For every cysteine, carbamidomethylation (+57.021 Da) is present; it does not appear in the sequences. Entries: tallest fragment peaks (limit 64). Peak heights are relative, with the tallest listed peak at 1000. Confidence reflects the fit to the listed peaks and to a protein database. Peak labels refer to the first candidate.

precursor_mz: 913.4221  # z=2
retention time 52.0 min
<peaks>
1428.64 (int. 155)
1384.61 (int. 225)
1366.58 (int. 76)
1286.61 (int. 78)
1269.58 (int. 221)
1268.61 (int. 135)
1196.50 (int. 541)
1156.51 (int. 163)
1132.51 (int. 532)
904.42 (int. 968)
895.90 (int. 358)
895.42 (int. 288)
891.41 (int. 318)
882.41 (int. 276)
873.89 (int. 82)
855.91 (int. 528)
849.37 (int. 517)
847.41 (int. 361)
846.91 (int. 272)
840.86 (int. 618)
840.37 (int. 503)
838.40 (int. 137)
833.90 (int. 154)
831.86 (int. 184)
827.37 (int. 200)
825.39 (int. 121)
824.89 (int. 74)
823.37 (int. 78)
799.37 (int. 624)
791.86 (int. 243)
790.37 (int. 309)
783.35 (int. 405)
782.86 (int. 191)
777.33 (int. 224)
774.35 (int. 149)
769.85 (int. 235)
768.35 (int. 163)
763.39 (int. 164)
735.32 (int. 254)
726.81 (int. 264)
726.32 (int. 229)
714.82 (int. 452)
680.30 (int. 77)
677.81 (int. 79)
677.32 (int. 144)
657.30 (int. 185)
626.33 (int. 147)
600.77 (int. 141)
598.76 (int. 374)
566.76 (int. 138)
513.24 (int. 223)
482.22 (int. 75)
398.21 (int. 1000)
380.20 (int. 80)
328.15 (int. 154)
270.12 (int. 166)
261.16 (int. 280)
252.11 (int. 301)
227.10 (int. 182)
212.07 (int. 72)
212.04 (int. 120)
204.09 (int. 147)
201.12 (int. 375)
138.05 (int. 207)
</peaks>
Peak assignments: y2 at 261.16, y3 at 398.21, y4 at 513.24, y5 at 626.33, y6 at 763.39, y13++ at 799.37, y14++ at 855.91, b10++ at 600.77, b11++ at 657.30, b12 at 1428.64, b12++ at 714.82, b13++ at 783.35, b14++ at 840.37, y3-H2O at 380.20, y11-H2O++ at 677.32, y11-NH3++ at 677.81, y13-H2O++ at 790.37, y14-H2O++ at 846.91, y14-NH3++ at 847.41, b13-H2O++ at 774.35, b14-NH3++ at 831.86, a2 at 201.12, parent-H2O++ at 904.42, internal PE at 227.10, internal HN at 252.11, internal PET at 328.15
Candidate: DLPETLNELHLDHNK + a calcium ion in place of two protons (+37.947 Da) (site open)
Estimated confidence: fairly confident
Source protein: Biglycan (BGN, P21810) | Taxon: Homo sapiens

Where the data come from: The sample analysed here came from Homo sapiens. The sample: material: aortic valve leaflet; extract: 4 M guanidine hydrochloride extract (core matrisome), deglycosylated. Cleavage enzyme: trypsin. Acquired on Q Exactive HF with HCD.